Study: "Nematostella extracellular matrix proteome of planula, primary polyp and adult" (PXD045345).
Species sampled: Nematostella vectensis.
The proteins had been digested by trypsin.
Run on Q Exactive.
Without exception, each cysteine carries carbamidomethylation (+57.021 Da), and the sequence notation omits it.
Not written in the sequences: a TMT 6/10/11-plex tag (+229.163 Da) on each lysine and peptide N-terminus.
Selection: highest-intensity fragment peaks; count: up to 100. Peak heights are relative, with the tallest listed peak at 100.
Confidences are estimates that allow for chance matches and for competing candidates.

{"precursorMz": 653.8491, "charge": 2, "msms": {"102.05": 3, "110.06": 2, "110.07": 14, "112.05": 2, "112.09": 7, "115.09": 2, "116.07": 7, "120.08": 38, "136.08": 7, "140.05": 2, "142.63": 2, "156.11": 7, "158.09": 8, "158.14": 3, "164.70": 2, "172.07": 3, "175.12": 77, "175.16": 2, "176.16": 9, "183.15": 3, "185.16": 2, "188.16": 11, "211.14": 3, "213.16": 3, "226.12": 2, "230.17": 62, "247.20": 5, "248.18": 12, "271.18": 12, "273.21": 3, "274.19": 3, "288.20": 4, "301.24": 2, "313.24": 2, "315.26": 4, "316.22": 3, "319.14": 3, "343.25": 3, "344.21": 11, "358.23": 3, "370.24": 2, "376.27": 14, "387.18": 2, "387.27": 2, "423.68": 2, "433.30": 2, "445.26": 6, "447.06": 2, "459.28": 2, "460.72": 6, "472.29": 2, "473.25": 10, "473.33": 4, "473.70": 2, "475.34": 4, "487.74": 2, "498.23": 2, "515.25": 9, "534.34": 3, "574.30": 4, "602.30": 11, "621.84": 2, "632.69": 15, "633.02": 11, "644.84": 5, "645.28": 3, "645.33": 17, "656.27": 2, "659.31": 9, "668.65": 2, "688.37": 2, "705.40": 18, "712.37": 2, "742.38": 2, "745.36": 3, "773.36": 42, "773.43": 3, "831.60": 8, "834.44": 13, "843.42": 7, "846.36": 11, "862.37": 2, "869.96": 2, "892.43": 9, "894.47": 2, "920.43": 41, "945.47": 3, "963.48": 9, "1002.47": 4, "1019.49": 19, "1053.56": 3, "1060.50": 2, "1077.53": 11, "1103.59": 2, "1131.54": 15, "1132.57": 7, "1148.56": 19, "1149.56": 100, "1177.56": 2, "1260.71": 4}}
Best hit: NEEGNFVLR
Probability correct: 0.99
Modifications: only the fixed ones
Calculated mass: 1305.6880 Da
Precursor mass error: -3.3 ppm
From protein: Uncharacterized protein (NEMVEDRAFT_v1g243450, A7S7W7)
Position in protein: 465-473
Protein's organism: Nematostella vectensis
Marked peaks:
m/z 102.05: immonium E
m/z 112.09: immonium R-NH3
m/z 120.08: immonium F
m/z 158.09: y_1-NH3
m/z 172.07: int GN
m/z 175.12: y_1
m/z 185.16: int VL-CO
m/z 213.16: int VL
m/z 230.17: whole tag
m/z 271.18: y_2-NH3
m/z 288.20: y_2
m/z 316.22: a_1
m/z 319.14: int GNF
m/z 344.21: b_1
m/z 370.24: y_3-NH3
m/z 387.27: y_3
m/z 445.26: a_2
m/z 473.25: b_2
m/z 534.34: y_4
m/z 574.30: a_3
m/z 602.30: b_3
m/z 644.84: precursor-H2O^2
m/z 645.33: precursor-NH3^2
m/z 659.31: b_4
m/z 688.37: y_6-NH3
m/z 705.40: y_6
m/z 745.36: a_5
m/z 773.36: b_5
m/z 834.44: y_7
m/z 892.43: a_6
m/z 920.43: b_6
m/z 945.47: y_8-H2O
m/z 963.48: y_8
m/z 1002.47: b_7-NH3
m/z 1019.49: b_7